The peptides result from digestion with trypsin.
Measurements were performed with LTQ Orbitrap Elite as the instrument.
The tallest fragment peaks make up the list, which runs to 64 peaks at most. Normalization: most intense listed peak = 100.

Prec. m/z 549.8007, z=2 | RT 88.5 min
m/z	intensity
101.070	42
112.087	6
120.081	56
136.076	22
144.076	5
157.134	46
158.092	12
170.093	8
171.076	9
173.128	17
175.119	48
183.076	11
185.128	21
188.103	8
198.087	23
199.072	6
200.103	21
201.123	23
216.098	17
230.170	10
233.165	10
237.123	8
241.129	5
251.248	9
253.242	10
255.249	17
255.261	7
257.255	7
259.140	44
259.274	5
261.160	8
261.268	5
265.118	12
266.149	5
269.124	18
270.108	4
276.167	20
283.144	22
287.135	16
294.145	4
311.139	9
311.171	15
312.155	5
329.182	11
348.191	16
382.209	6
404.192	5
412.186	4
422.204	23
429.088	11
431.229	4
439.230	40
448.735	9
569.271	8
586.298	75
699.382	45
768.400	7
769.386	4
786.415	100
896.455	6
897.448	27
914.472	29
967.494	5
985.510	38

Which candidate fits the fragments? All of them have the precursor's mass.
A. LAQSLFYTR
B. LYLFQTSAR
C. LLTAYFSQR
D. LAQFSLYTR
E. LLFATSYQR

(A)
Compare the matched b and y ions: 9 for A, 2 for B, 2 for C, 7 for D and 2 for E.

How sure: confident
Explained peaks: 101.070 [imm. Q], 112.087 [imm. R-NH3], 120.081 [imm. F], 136.076 [imm. Y], 157.134 [a2], 158.092 [y1-NH3], 173.128 [internal SL-CO], 175.119 [y1], 185.128 [b2], 188.103 [internal QS-CO], 198.087 [internal QS-H2O], 200.103 [internal AQ], 201.123 [internal SL], 216.098 [internal QS], 233.165 [internal LF-CO], 237.123 [internal YT-CO], 259.140 [y2-NH3], 261.160 [internal LF], 265.118 [internal YT], 269.124 [internal AQS-H2O], 276.167 [y2], 283.144 [internal FY-CO], 287.135 [internal AQS], 311.139 [internal FY], 311.171 [internal QSL-H2O], 329.182 [internal QSL], 348.191 [internal SLF], 382.209 [b4-H2O], 412.186 [internal FYT], 422.204 [y3-NH3], 439.230 [y3], 448.735 [y7-H2O++], 569.271 [y4-NH3], 586.298 [y4], 699.382 [y5], 768.400 [y6-H2O], 769.386 [y6-NH3], 786.415 [y6], 896.455 [y7-H2O], 897.448 [y7-NH3], 914.472 [y7], 967.494 [y8-H2O], 985.510 [y8]